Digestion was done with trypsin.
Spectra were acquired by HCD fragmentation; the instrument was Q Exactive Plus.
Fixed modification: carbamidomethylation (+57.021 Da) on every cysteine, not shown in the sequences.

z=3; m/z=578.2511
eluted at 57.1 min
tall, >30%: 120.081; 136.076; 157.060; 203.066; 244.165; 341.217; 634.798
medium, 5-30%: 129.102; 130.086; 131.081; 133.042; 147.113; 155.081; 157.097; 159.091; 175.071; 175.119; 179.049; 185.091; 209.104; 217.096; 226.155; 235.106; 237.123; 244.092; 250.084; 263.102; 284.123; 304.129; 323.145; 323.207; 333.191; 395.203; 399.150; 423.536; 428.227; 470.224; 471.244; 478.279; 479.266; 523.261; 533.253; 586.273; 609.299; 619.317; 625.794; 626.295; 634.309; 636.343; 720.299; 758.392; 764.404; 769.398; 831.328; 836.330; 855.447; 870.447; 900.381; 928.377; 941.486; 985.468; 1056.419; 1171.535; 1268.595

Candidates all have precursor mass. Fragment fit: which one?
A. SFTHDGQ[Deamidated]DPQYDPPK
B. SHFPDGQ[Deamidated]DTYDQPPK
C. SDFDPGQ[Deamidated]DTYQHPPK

Select C (SDFDPGQ[Deamidated]DTYQHPPK). Count the b and y ions that match: 5 for A, 3 for B and 12 for C.

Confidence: secure
What each peak is:
- y3+, 341.217
- immonium F, 120.081
- y11++, 634.798
- immonium Y, 136.076
- y2+, 244.165
- b2+, 203.066
- a2+, 175.071
- y1-H2O+, 129.102
- internal-DPGQ[Deamidated], 399.150
- y8+, 985.468
- internal-PG, 155.081
- internal-DF-CO, 235.106
- y1+, 147.113
- y10+, 1171.535
- internal-PGQ[Deamidated], 284.123
- internal-DF, 263.102
- y7+, 870.447
- y10++, 586.273
- y4+, 478.279
- y11-H2O++ M+1, 626.295
- y1-NH3+, 130.086
- y3-H2O+, 323.207
- y11+, 1268.595
- y6+, 769.398
- y2-H2O+, 226.155
- y11-H2O++, 625.794